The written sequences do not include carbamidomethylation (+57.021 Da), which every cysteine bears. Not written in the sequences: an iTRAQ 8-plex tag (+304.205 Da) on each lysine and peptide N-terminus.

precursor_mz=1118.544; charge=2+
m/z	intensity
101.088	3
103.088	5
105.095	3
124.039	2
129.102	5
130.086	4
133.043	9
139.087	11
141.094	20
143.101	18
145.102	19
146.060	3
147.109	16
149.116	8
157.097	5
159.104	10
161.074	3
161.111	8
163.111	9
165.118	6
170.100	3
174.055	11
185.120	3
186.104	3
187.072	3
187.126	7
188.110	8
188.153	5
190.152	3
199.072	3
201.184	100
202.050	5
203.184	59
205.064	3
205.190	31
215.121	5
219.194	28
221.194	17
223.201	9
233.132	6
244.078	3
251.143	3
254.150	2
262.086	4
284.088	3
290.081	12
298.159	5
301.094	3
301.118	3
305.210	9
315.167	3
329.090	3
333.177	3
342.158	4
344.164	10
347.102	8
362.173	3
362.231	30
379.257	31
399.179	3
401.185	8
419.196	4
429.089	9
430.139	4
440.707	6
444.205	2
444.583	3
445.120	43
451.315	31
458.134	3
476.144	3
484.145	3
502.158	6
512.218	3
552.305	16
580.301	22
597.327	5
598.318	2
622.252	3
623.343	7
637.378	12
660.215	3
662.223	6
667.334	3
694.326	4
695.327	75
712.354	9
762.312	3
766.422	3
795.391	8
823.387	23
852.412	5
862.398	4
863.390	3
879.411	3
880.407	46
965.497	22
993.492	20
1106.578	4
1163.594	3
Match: GW(diox)DQGLLGM(ox)CEGEK (fairly confident)
Bond coverage: 11 of 13; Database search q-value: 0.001
Assigned peaks: 695.327 = b3+ | 880.407 = b5+ | 451.315 = y1+ | 362.231 = b1+ | 823.387 = b4+ | 580.301 = b2+ | 965.497 = a6+ | 993.492 = b6+ | 552.305 = a2+ | 637.378 = y3+ | 133.043 = Imm-C(cam) | 305.210 = whole tag | 347.102 = int(CEG) | 795.391 = a4+ | 852.412 = a5+ | 1106.578 = b7+ | 862.398 = b5-H2O+ | 863.390 = b5-H2O+ isotope | 301.118 = int(DQG) | 476.144 = int(CEGE) | 329.090 = int(CEG-H2O) | 766.422 = y4+ | 667.334 = a3+ | 1163.594 = b8+

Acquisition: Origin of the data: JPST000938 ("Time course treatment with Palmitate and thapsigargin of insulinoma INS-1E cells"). In terms of species, the sample is from Rattus rattus. Conditions of this sample: material: INS-1E insulinoma cells; strain: INS-1E. Digest: trypsin. Data were collected with HCD fragmentation on LTQ Orbitrap Velos.